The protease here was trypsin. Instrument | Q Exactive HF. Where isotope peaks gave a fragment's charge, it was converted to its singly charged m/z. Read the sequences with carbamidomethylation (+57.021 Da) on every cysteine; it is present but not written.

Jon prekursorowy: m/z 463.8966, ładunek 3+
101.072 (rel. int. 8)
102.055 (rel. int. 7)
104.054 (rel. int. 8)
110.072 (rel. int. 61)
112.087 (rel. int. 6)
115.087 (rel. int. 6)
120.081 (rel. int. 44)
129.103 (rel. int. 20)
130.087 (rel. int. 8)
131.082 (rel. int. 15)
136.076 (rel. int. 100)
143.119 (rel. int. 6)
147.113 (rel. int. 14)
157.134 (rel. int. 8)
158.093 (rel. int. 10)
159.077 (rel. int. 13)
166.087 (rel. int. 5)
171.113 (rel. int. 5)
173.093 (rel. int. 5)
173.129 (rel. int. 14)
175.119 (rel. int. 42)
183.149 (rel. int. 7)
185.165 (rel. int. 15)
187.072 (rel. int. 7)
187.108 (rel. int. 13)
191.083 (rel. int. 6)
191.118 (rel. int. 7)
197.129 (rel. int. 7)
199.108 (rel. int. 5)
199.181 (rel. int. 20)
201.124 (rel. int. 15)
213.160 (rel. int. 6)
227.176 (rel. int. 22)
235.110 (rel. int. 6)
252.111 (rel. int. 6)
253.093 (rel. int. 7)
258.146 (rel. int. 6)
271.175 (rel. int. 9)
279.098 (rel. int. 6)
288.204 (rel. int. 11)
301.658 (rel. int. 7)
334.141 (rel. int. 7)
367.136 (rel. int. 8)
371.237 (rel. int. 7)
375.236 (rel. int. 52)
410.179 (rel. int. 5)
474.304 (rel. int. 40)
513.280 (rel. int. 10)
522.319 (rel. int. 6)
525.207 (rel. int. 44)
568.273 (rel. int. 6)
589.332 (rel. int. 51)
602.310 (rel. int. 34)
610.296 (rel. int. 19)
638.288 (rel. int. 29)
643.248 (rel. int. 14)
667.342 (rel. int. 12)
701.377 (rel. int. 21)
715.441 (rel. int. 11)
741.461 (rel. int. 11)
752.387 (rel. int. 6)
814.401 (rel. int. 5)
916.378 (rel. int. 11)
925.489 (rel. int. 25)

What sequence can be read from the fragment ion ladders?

Precursor m/z 463.8966, charge 3+, neutral mass 1388.668 Da.

y fragments, read from the C-terminus, starting with one water and one proton (19.018):
y1 175.119: +156.101 = R
y2 288.204: +113.085 = L/I
y3 375.236: +87.032 = S
y4 474.304: +99.068 = V
y5 589.332: +115.028 = D
What is left from the last y ion to MH+: 800.34 = a gap of unknown composition

b ladder as read from the N-terminus, with a proton (1.007) as the base:
b2 159.077: +158.070 = perhaps A + S, or G + T (order unknown)
b4 410.179: +251.102 = perhaps H + N (order unknown)
b5 525.207: +115.028 = D
b6 638.288: +113.081 = L/I
b8 916.378: +278.090 = perhaps D + Y, or F + M, or M + M(+15.99) (order unknown)

b 638.288 plus y 589.332 differs from the neutral mass plus two protons by 163.06 = Y

Sequence with mass gaps: [158.070][251.102]DLYDVSLR. L is written for L/I.

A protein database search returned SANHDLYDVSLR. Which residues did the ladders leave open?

The gap of 158.070 is SA, calculated 158.069.
The gap of 251.102 is NH, calculated 251.102.
Its calculated mass is 1388.668 Da, and the precursor gives 1388.668.

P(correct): 0.99
Annotated peaks:
175.119,y1
288.204,y2
375.236,y3
474.304,y4
589.332,y5
159.077,b2
410.179,b4
525.207,b5
638.288,b6
916.378,b8
158.093,y1-NH3
271.175,y2-NH3
131.082,a2
610.296,a6
173.129,internal SL-CO
187.108,internal VS
201.124,internal SL
252.111,internal NH
253.093,internal HD
279.098,internal YD
367.136,internal NHD
110.072,imm H
112.087,imm R-NH3
136.076,imm Y